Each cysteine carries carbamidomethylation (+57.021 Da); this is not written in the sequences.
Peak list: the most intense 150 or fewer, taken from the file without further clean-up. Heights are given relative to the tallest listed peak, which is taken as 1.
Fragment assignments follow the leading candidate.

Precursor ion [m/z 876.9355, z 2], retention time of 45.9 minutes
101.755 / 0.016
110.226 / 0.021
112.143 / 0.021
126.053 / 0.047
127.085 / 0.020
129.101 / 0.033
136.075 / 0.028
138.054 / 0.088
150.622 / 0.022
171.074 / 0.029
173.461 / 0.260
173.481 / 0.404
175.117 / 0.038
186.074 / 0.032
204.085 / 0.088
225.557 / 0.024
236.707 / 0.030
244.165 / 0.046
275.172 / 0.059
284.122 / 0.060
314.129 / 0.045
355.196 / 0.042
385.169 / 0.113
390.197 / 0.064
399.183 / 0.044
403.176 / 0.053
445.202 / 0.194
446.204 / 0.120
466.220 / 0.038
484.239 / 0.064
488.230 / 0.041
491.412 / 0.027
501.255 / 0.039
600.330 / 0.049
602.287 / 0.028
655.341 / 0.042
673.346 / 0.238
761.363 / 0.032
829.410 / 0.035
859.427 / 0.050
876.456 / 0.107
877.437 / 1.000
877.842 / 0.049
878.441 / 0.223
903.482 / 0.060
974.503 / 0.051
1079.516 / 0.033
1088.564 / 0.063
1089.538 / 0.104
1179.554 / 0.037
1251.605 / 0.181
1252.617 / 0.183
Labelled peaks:
244.165  y2+ +PK
501.255  y4+ +QE
600.330  y5+ +V
903.482  y8+ +TTT
974.503  y9+ +A
1088.564  y10+ +N
1251.605  y11+ +Y
403.176  b4+
1252.617  b12+
129.101  y1-H2O+
355.196  y3-H2O+
284.122  b3-H2O+
385.169  b4-H2O+
484.239  b5-H2O+
136.075  imm Y
Candidate: ATETVYNATTTVQEPK
Match probability: 99%
Elemental formula: C75H121N19O29
Theoretical neutral mass: 1751.8578 Da
Cleavages seen: 8 of 15
Order not fixed by the main ion series: A1-T4, Q13-E14, P15-K16

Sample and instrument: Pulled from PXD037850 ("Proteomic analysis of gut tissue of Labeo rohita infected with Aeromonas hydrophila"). The sample under study is from Labeo rohita. The sample: material: intestine tissue; treatment: vehicle (PBS injection); time: 48 hours post infection. Digested with trypsin. Tandem mass spectra were obtained on Orbitrap Fusion by means of HCD fragmentation.